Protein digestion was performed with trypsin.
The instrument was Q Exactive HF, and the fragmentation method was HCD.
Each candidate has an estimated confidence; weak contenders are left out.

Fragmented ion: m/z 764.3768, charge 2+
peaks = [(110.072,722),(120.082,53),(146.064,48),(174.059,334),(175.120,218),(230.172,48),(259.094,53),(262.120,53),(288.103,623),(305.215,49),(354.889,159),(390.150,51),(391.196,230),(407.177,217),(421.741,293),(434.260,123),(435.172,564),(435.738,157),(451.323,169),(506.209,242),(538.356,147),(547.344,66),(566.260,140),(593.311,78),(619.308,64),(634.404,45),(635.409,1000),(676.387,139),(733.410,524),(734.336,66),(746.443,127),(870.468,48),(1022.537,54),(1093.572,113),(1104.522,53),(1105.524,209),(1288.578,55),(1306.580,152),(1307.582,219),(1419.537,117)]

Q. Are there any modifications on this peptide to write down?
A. Yes. To be listed: acetylation on the N-terminus and a TMTpro tag on K10.

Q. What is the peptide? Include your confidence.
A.
1) (+42.01)-MNFAEEEPSK(+304.21) (almost certain)

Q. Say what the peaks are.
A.
120.082  immonium F
146.064  a1
174.059  b1
259.094  int(EE)
262.120  int(NF)
288.103  b2
305.215  intact tag
407.177  a3
435.172  b3
451.323  y1
506.209  b4
538.356  y2
635.409  y3
746.443  y4-H2O
1022.537  y6
1093.572  y7
Probable co-eluting peptide: (+304.21)-ELEGHISDLQEDLDSER/3 at m/z 763.72, with y1 175.120, y3 391.196, b2 547.344, y5 619.308, b3 676.387, b4 733.410, y6 734.336, b5 870.468, y9 1104.522, y11 1306.580